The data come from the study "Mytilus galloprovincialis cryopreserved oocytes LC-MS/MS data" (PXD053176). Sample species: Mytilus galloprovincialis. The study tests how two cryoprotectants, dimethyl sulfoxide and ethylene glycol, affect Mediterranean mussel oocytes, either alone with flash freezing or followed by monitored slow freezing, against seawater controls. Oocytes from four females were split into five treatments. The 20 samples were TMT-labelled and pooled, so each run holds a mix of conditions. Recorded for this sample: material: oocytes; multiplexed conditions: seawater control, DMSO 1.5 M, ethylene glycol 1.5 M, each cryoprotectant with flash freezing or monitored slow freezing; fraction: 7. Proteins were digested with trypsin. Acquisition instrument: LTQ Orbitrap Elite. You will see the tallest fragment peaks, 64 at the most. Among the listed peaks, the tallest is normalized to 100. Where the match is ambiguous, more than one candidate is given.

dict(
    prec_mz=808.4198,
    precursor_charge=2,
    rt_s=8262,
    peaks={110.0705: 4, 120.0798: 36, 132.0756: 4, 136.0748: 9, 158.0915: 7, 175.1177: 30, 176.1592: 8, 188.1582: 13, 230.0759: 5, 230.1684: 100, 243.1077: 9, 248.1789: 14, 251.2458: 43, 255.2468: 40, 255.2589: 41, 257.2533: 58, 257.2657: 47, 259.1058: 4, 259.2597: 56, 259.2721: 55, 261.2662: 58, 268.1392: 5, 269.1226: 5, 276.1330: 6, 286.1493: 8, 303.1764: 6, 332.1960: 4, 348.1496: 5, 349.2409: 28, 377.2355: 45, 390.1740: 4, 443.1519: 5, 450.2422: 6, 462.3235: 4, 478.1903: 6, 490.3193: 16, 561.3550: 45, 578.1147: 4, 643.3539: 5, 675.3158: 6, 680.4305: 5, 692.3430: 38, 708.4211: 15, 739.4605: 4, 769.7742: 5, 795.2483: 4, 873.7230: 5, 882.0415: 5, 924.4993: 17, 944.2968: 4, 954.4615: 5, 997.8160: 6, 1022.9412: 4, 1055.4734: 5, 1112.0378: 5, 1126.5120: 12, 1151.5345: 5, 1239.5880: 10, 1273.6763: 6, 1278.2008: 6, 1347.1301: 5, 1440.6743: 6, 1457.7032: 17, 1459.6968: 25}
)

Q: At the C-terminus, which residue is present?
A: Residue: arginine (R).

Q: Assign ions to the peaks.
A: y1 175.1177, y2 303.1764, y3 450.2422, y5 692.3430, y8 1055.4734, y9 1126.5120, y10 1239.5880, b1 377.2355, b2 490.3193, b3 561.3550, b4 708.4211, b6 924.4993, y1-NH3 158.0915, y2-NH3 286.1493, y5-NH3 675.3158, a1 349.2409, a2 462.3235, a4 680.4305, internal IAF 332.1960, internal NQF 390.1740, internal FTDN 478.1903, immonium F 120.0798, cleaved tag 230.1684

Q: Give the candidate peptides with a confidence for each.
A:
#1 [TMT6plex]-FIAFTDNQFQR [99%]

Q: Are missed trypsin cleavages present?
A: None were missed.

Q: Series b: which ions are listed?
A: b1, b2, b3, b4 and b6.